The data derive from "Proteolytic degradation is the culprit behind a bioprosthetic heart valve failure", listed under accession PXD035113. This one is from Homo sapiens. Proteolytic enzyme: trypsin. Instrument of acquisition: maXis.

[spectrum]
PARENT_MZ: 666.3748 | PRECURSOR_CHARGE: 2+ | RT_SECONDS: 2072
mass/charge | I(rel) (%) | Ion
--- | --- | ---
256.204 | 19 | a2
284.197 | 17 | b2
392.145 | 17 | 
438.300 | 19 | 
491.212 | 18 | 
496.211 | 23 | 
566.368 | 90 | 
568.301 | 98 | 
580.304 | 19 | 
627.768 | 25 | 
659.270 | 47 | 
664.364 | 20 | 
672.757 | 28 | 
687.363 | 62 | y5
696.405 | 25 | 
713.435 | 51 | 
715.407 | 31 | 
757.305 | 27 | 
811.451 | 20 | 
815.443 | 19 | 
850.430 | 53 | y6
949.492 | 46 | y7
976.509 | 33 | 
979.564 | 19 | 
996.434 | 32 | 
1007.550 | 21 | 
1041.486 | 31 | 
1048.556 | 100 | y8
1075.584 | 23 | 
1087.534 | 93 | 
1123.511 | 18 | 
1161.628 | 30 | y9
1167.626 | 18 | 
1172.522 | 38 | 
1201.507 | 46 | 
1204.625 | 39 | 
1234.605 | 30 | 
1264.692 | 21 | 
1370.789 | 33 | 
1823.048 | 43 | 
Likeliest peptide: [Carbamidomethyl]-LLVVYPWTQR
Chance of being right: 75%
Measured neutral mass: 1330.735 Da